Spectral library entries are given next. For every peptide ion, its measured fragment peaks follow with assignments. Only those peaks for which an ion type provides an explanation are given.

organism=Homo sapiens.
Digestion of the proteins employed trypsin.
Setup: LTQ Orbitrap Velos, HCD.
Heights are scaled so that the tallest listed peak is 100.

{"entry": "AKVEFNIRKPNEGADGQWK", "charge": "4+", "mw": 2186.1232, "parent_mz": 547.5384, "Mz": [101.071, 102.055, 120.081, 129.102, 130.086, 147.112, 159.091, 183.112, 200.139, 281.196, 299.207, 301.113, 315.181, 333.191, 518.270, 633.295, 704.331, 761.355, 880.447, 890.398, 944.970, 1101.494], "abundance": [3, 4, 17, 100, 7, 8, 22, 4, 9, 2, 3, 2, 1, 10, 8, 6, 3, 6, 2, 1, 1, 1], "ann": ["imm. Q", "imm. E", "imm. F", "y1-H2O", "y1-NH3", "y1", "imm. W", "b2-NH3", "b2", "b3-H2O", "b3", "int. NEG", "y2-H2O", "y2", "y4", "y5", "y6", "y7", "y15++", "y8", "y16++", "y10"]}
Estimated confidence: 0.99

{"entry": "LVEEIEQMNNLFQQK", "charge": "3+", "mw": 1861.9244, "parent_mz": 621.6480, "Mz": [101.071, 102.055, 104.053, 129.102, 147.112, 185.164, 213.158, 215.139, 243.133, 258.144, 259.091, 275.170, 276.134, 342.199, 386.201, 471.241, 550.296, 663.376, 777.423], "abundance": [29, 23, 64, 25, 37, 100, 32, 21, 20, 24, 24, 21, 16, 17, 28, 22, 58, 31, 22], "ann": ["imm. Q", "imm. E", "imm. M", "y1-H2O", "y1", "a2", "b2", "int. EI-CO", "int. EI", "y2-NH3", "int. EE", "y2", "int. FQ", "b3", "y3-NH3", "b4", "y4", "y5", "y6"]}
Estimated confidence: 0.99

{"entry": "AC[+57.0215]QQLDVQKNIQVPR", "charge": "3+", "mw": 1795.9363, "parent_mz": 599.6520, "Mz": [101.071, 133.043, 175.118, 204.080, 232.074, 272.171, 499.296, 612.382, 726.422, 854.517, 982.580], "abundance": [100, 24, 73, 21, 68, 55, 30, 28, 65, 40, 28], "ann": ["imm. Q", "imm. C(cam)", "y1", "a2", "b2", "y2", "y4", "y5", "y6", "y7", "y8"]}
Estimated confidence: 0.99

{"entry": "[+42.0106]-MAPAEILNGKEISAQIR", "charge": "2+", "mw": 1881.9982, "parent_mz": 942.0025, "Mz": [101.071, 104.053, 141.102, 146.063, 169.097, 174.058, 175.118, 201.122, 240.133, 243.133, 245.095, 288.202, 298.139, 342.148, 369.175, 411.222, 413.183, 416.261, 487.297, 524.305, 542.226, 574.329, 638.348, 655.309, 687.411, 811.445, 816.455, 819.957, 855.478, 933.492, 944.548, 1001.571, 1098.591, 1115.612, 1211.667, 1228.695, 1324.757, 1341.783, 1453.802, 1470.818, 1541.857, 1621.891, 1638.909], "abundance": [3, 4, 6, 5, 23, 24, 14, 5, 7, 4, 10, 3, 100, 17, 27, 37, 16, 6, 7, 11, 40, 24, 3, 16, 20, 8, 27, 22, 6, 3, 10, 43, 12, 66, 12, 64, 4, 28, 4, 10, 9, 3, 16], "ann": ["imm. Q", "imm. M", "int. AP-CO", "a1", "int. AP", "b1", "y1", "int. IS", "int. APA", "int. EI", "b2", "y2", "int. PAE", "b3", "int. APAE", "int. PAEI", "b4", "y3", "y4", "int. PAEIL", "b5", "y5", "int. PAEILN", "b6", "y6", "y15-NH3++", "y7", "y15++", "y16++", "parent-NH3++", "y8", "y9", "y10-NH3", "y10", "y11-NH3", "y11", "y12-NH3", "y12", "y13-NH3", "y13", "y14", "y15-NH3", "y15"]}
Estimated confidence: 0.99